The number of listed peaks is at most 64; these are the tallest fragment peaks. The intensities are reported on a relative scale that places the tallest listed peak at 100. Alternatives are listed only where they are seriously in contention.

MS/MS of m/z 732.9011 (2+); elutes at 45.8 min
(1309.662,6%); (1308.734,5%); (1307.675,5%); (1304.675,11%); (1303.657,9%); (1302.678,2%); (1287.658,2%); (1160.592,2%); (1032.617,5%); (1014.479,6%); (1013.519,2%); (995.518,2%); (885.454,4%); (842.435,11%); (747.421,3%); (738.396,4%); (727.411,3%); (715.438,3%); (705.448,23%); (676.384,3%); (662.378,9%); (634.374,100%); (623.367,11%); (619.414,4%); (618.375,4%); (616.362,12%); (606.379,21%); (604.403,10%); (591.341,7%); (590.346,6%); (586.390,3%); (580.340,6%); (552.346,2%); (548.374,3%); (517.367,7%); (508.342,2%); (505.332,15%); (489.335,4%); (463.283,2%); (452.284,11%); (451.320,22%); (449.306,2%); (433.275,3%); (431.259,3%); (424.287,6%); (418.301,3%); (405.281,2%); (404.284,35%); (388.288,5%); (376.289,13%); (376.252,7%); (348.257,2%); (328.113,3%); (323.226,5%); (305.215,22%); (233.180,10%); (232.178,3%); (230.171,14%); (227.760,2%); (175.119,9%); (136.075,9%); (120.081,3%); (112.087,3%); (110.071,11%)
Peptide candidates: {"(tmtpro)-FQFDGDK(tmtpro)": "99%"}
Monoisotopic mass: 1463.7906 Da
Precursor mass error: -2.0 ppm
Intensity explained: 21%
Cleavages seen: 5 of 6
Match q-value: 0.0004
From protein: 6-phosphogluconate dehydrogenase, decarboxylating (PGD, P52209)
Organism: Homo sapiens
Neutral mass: 1463.788 Da
Order taken from the database: G5-D6
Identified fragments: 305.215 -> whole tag, 451.320 -> y1, 623.367 -> y3, 842.435 -> b4, 452.284 -> b1, 424.287 -> a1, 580.340 -> b2, 1014.479 -> b6, 885.454 -> y5, 738.396 -> y4, 120.081 -> imm F, 727.411 -> b3, 1013.519 -> y6, 995.518 -> y6-H2O, 552.346 -> a2

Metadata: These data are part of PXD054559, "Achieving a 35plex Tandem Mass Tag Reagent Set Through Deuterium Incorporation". The sample was taken from Homo sapiens. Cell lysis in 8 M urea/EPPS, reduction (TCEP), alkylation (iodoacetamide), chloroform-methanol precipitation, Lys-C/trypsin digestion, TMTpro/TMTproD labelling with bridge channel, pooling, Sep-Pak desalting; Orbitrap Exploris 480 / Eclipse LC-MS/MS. Recorded for this sample: material: cells. Digestion protease: trypsin. Precursors were fragmented using HCD.